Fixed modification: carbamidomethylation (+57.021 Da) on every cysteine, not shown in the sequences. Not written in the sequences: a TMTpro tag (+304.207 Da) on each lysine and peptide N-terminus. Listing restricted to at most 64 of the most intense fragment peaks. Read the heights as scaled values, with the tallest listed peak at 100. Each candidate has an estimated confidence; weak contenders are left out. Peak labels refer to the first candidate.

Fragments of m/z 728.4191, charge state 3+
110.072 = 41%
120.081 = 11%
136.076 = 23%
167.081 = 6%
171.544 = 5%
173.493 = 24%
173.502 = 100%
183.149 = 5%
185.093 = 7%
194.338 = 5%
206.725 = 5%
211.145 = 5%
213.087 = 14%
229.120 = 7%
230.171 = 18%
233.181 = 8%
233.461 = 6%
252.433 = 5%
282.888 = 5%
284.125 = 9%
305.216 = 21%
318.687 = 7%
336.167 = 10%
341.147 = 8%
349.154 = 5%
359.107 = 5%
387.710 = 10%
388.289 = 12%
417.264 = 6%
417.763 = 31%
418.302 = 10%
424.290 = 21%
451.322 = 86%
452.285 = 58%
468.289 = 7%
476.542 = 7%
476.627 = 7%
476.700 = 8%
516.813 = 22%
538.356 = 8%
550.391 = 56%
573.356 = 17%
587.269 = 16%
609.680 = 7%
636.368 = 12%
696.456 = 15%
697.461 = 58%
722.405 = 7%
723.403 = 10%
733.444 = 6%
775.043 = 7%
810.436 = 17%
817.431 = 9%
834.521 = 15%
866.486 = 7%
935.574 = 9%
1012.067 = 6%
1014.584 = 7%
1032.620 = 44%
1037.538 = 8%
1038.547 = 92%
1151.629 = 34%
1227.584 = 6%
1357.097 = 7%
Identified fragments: 110.072: immonium H, 120.081: immonium F, 167.081: PS-H2O internal, 183.149: IP-CO internal, 185.093: PS internal, 211.145: IP internal, 229.120: LD internal, 305.216: intact tag, 336.167: PTH internal, 417.763: y4++, 424.290: a1, 451.322: y1, 452.285: b1, 468.289: y5++, 516.813: y6++, 550.391: y2, 573.356: y7++, 587.269: PSSSLD internal, 636.368: b3, 697.461: y3, 723.403: b4, 810.436: b5, 817.431: b12++, 834.521: y4, 866.486: y13++, 935.574: y5, 1032.620: y6, 1038.547: b7, 1151.629: b8
Rank 1: FPSSSLDIPTHFVK
Estimated confidence: 99%
Calculated mass: 2182.2283 Da | Precursor error: +3.3 ppm | Matched intensity: 65% | Cleavages seen: 11 of 13 | Measured neutral mass: 2182.235 Da

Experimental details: Source organism: Mus musculus. Enzyme used for proteolysis: trypsin. Run on Orbitrap Fusion, fragmented with HCD.